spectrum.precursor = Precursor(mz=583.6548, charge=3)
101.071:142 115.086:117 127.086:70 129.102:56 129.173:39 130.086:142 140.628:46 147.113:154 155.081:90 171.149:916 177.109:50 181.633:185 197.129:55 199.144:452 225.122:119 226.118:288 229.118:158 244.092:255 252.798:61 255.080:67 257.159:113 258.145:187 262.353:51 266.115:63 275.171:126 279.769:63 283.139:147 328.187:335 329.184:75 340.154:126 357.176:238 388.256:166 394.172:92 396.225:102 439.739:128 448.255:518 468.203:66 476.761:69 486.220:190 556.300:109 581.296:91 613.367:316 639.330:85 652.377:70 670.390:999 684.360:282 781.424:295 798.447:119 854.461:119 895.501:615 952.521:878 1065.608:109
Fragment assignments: 147.113 [y1]; 275.171 [y2]; 388.256 [y3]; 613.367 [y5]; 670.390 [y6]; 798.447 [y7]; 895.501 [y8]; 448.255 [y8 2+]; 952.521 [y9]; 476.761 [y9 2+]; 1065.608 [y10]; 199.144 [b2]; 328.187 [b3]; 556.300 [b5]; 684.360 [b6]; 854.461 [b8]; 129.102 [y1-H2O]; 130.086 [y1-NH3]; 257.159 [y2-H2O]; 258.145 [y2-NH3]; 781.424 [y7-NH3]; 439.739 [y8-NH3 2+]; 171.149 [a2]; 127.086 [int(GP-CO)]; 155.081 [int(GP)]; 226.118 [int(PQ)]; 229.118 [int(VE)]; 244.092 [int(DQ)]; 283.139 [int(GPQ)]; 357.176 [int(LDQ)]; 396.225 [int(QLGP)]; 486.220 [int(ELDQ)]; 101.071 [immonium Q]
Peptide call: VVELDQLGPQGPQLQK
Confidence in the match: 0.99
Molecular formula: C77H129N21O25; Precursor mass error: -2.4 ppm; Bonds covered: 12 of 15; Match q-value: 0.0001; Observed mass: 1747.943 Da; Termini: one end was not made by the enzyme; Order not fixed by the main ion series: L4-D5, P12-Q13

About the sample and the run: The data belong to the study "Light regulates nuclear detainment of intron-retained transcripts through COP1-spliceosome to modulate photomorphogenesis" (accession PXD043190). This one is from Arabidopsis thaliana. Experimental condition: genotype: DCS1 overexpression (YFP tag); treatment: immunoprecipitation bait DCS1 (YFP tag). The digesting enzyme was trypsin. Fragment spectra were generated by HCD and measured on Orbitrap Fusion.